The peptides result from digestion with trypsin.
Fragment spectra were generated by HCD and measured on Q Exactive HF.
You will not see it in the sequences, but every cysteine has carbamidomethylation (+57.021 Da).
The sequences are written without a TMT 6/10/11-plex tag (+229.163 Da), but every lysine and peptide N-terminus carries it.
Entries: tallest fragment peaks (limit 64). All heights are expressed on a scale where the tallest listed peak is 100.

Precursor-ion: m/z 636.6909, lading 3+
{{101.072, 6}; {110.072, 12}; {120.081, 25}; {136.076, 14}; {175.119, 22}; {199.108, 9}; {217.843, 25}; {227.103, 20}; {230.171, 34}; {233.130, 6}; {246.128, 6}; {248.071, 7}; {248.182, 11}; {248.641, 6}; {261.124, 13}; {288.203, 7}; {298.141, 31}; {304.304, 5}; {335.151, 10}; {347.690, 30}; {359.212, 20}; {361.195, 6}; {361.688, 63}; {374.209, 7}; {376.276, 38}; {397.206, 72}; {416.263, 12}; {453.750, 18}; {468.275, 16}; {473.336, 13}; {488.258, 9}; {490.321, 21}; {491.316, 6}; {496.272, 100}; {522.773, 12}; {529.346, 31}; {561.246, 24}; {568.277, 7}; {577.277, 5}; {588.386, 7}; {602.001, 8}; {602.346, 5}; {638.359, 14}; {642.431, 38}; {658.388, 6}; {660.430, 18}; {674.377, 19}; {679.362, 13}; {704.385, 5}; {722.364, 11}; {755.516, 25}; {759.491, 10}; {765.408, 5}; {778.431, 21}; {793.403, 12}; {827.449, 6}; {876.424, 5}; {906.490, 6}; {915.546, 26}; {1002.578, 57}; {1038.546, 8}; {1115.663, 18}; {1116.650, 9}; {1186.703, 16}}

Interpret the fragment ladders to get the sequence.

The precursor, m/z 636.6909 with charge state 3+, has neutral mass 1907.051 Da.

y series, reading in from the C-terminus, initial value water plus a proton (19.018):
y1 175.119: +156.101 = R
y2 288.203: +113.084 = L/I
y3 416.263: +128.060 = Q
y4 529.346: +113.083 = L/I
y5 642.431: +113.085 = L/I
y6 755.516: +113.085 = L/I
y7 915.546: +160.030 = C(+57.02)
y8 1002.578: +87.032 = S
y9 1115.663: +113.085 = L/I
y10 1186.703: +71.040 = A
The last y ion falls 721.36 short of MH+, which corresponds to a gap, not read here

Reading from the N-terminal end, the b series starts at a proton (1.007):
b1 359.212: +358.205 = E with the terminal +229.16
b2 496.272: +137.060 = H
b4 722.364: +226.092 = a mass that would fit E + P
b5 793.403: +71.039 = A
b6 906.490: +113.087 = L/I

Together the steps give EH<gap 226.092>ALSCLLLQLR, with each open stretch written as its mass. Each L may be isoleucine.

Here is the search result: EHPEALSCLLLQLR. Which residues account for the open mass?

226.092 Da is PE, whose residues add up to 226.095.
Its calculated mass is 1907.050 Da, and the precursor gives 1907.051.

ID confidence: firm, 99%
Peak assignments: 175.119: y1 | 288.203: y2 | 416.263: y3 | 529.346: y4 | 642.431: y5 | 755.516: y6 | 915.546: y7 | 1002.578: y8 | 1115.663: y9 | 1186.703: y10 | 359.212: b1 | 496.272: b2 | 248.641: b2++ | 722.364: b4 | 361.688: b4++ | 793.403: b5 | 397.206: b5++ | 906.490: b6 | 453.750: b6++ | 577.277: b8++ | 488.258: b7-H2O++ | 568.277: b8-H2O++ | 468.275: a2 | 765.408: a5 | 199.108: int(PE-CO) | 227.103: int(PE) | 248.071: int(SC) | 298.141: int(PEA) | 101.072: imm Q | 110.072: imm H | 230.171: tag ion
Probably mixed in: SFNTVPYIVGINK (3+, m/z 637.38): 376.276: y1 | 490.321: y2 | 660.430: y4 | 679.362: b4 | 759.491: y5 | 778.431: b5 | 1038.546: b7